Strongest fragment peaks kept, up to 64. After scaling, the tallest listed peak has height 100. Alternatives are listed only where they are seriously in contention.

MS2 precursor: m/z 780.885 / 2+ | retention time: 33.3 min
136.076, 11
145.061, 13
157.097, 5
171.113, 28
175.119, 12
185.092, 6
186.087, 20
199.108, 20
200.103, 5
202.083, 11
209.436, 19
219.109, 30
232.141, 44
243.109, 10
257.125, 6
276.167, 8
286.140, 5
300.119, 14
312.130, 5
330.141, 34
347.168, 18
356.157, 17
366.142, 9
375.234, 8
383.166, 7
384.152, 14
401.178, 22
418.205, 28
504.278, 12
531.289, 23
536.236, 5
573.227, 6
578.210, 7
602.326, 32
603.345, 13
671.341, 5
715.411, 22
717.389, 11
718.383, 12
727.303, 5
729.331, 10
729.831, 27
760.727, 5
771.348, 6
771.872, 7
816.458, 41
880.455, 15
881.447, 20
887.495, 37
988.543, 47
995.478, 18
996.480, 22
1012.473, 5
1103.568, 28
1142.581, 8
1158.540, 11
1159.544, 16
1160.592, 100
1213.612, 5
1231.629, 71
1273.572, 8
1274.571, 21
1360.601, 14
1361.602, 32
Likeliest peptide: SGGQAGDTATLALADGR, probability 99%
Modifications: none | Chemical formula: C62H105N21O26 | Monoisotopic mass: 1559.7540 Da | Explained intensity: 60% | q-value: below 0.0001 | Species: Cupriavidus necator | Measured neutral mass: 1559.755 Da | Residues the ladder does not order: S1-G2
Peak annotations: y1 (175.12) | y2 (232.14) | y3 (347.17) | y4 (418.21) | y5 (531.29) | y6 (602.33) | y7 (715.41) | y8 (816.46) | y9 (887.50) | y10 (988.54) | y11 (1103.57) | y12 (1160.59) | y13 (1231.63) | b2 (145.06) | b3 (202.08) | b4 (330.14) | b5 (401.18) | b7 (573.23) | y12-H2O (1142.58) | y13-H2O (1213.61) | y14-H2O²⁺ (671.34) | b4-H2O (312.13) | b5-H2O (383.17) | b5-NH3 (384.15) | b9-H2O (727.30) | b12-H2O (1012.47) | prec-H2O²⁺ (771.87) | internal GQ (186.09) | internal QA (200.10) | internal GGQ (243.11) | internal GQA (257.13)

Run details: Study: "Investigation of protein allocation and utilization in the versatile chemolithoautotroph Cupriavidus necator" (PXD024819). The sample under study is from Cupriavidus necator H16. The sample: strain: H16 (DSM 428); genome: GCA_000009285.2; material: whole cells; setting: chemostat steady state; medium: minimal medium, ammonium limitation (fructose carbon source); dilution rate: 0.20 per hour. The enzyme used for digestion was trypsin. Instrument used: Q Exactive HF. Fragmentation used: HCD.